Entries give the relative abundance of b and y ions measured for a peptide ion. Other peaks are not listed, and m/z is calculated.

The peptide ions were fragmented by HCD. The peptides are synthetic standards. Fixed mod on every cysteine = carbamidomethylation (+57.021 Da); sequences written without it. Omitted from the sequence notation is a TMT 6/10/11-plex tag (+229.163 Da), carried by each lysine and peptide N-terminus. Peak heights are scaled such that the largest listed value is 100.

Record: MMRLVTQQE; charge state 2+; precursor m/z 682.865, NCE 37
148.060 24 y1+
276.119 43 y2+
361.211 38 b1+
381.222 17 b4++
404.178 7 y3+
430.756 29 b5++
481.280 31 b6++
492.251 15 b2+
505.225 8 y4+
545.309 94 b7++
609.338 100 b8++
648.352 15 b3+
761.436 10 b4+
860.505 19 b5+
873.479 7 y7+
961.552 21 b6+
1004.519 17 y8+
1089.611 25 b7+

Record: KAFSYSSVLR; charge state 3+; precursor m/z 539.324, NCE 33
175.119 84 y1+
288.203 9 y2+
294.218 26 b1++
329.736 22 b2++
403.270 25 b3++
446.786 21 b4++
474.303 8 y4+
528.318 18 b5++
561.336 13 y5+
571.834 29 b6++
615.350 100 b7++
664.884 50 b8++
721.426 25 b9++
724.399 9 y6+
811.431 20 y7+
958.499 8 y8+
1029.536 15 y9+
1229.693 5 b7+

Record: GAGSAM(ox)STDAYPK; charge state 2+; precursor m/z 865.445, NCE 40
287.192 13 b1+
358.229 11 b2+
376.276 17 y1+
415.250 9 b3+
473.328 100 y2+
502.282 18 b4+
573.319 22 b5+
636.392 9 y3+
707.429 12 y4+
720.355 2 b6+
822.456 4 y5+
923.504 3 y6+
1010.536 2 y7+
1023.461 3 b9+

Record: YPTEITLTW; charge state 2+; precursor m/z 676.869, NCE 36
205.097 20 y1+
306.145 22 y2+
393.234 31 b1+
490.286 2 b2+
591.334 11 b3+
720.377 100 b4+
833.461 40 b5+
934.508 44 b6+
1047.592 8 b7+
1148.640 2 b8+

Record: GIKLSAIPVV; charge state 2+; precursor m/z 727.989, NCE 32
217.155 2 y2+
314.207 23 y3+
427.292 1 y4+
479.328 4 b5++
514.847 37 b6++
571.389 100 b7++
619.915 6 b8++
669.450 23 b9++
870.618 1 b4+
957.650 1 b5+
1028.687 9 b6+
1141.771 20 b7+

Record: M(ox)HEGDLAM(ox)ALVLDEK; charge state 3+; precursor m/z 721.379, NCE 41
322.157 6 b3++
350.668 3 b4++
376.276 19 y1+
377.206 1 b1+
408.181 100 b5++
464.723 69 b6++
500.242 88 b7++
505.318 43 y2+
514.265 6 b2+
573.760 61 b8++
609.278 14 b9++
620.345 36 y3+
643.307 4 b3+
733.429 43 y4+
815.356 17 b5+
832.498 24 y5+
928.440 7 b6+
945.582 6 y6+
999.477 9 b7+
1016.619 4 y7+

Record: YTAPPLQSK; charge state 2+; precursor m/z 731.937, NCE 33
376.276 12 y1+
393.234 35 b1+
401.255 2 y5++
449.782 38 y6++
463.308 19 y2+
485.300 1 y7++
494.281 42 b2+
565.318 86 b3+
591.366 13 y3+
662.371 7 b4+
704.450 3 y4+
801.503 21 y5+
872.508 4 b6+
898.556 100 y6+
969.593 15 y7+
1000.567 6 b7+
1070.641 16 y8+
1087.599 2 b8+

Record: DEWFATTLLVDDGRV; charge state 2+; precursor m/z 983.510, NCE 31
331.209 100 y3+
345.197 26 b1+
446.236 63 y4+
474.240 42 b2+
561.263 12 y5+
660.331 33 y6+
773.415 11 y7+
807.387 32 b4+
878.425 30 b5+
924.970 21 b14++
979.472 11 b6+
987.547 11 y9+
1080.520 11 b7+
1088.595 17 y10+
1159.632 22 y11+
1193.604 15 b8+
1306.700 36 y12+
1405.756 6 b10+
1492.779 13 y13+
1520.783 14 b11+
1621.822 9 y14+
1635.810 13 b12+

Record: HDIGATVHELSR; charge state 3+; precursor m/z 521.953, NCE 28
175.119 16 y1+
241.632 7 b2++
262.151 8 y2+
298.174 10 b3++
321.172 98 y5++
326.684 39 b4++
362.203 32 b5++
367.229 12 b1+
370.706 17 y6++
375.235 22 y3+
412.727 36 b6++
421.230 21 y7++
456.749 10 y8++
462.261 4 b7++
482.256 40 b2+
485.259 15 y9++
504.278 63 y4+
530.790 25 b8++
541.801 26 y10++
641.337 100 y5+
651.854 5 b10++
652.362 20 b4+
723.399 21 b5+
740.405 21 y6+
824.446 26 b6+
841.453 13 y7+
912.490 5 y8+
923.515 21 b7+
969.511 9 y9+
1197.622 3 y11+

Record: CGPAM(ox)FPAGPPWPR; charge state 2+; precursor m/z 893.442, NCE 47
175.119 46 y1+
272.172 60 y2+
390.201 100 b1+
447.222 64 b2+
458.251 8 y3+
544.275 13 b3+
555.304 14 y4+
615.312 78 b4+
652.357 32 y5+
709.378 15 y6+
762.348 13 b5+
877.468 26 y8+
909.416 7 b6+
1024.536 15 y9+